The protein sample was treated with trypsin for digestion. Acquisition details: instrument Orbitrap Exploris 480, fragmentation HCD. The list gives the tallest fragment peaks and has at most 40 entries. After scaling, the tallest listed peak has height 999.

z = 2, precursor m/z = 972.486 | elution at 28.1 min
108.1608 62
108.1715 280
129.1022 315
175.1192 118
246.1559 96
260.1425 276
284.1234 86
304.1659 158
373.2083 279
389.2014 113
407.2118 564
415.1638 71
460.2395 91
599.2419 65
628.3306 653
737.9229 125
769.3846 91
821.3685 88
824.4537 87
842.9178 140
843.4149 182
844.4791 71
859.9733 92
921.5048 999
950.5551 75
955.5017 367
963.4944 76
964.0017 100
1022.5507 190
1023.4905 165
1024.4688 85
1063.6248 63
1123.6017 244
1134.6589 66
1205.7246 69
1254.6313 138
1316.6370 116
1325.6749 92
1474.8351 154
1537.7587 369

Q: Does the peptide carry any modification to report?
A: No reportable modification.

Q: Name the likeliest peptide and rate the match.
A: MKFPDAMTTPPVPASPEK
Probability: 99%
Other contenders: none

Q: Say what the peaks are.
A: 129.1022 = y1-H2O | 260.1425 = b2 | 284.1234 = internal PDA | 373.2083 = y3 | 389.2014 = b3-H2O | 407.2118 = b3 | 415.1638 = internal PDAM | 460.2395 = y4 | 628.3306 = y6 | 769.3846 = y15++ | 821.3685 = b7 | 824.4537 = y8 | 842.9178 = y16++ | 843.4149 = y16++ isotope | 921.5048 = y9 | 1022.5507 = y10 | 1123.6017 = y11 | 1254.6313 = y12 | 1316.6370 = b12 | 1325.6749 = y13 | 1537.7587 = y15

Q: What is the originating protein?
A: Glycosyl transferase family 8 (Amuc_0939, B2UQN6), residues 1 to 18.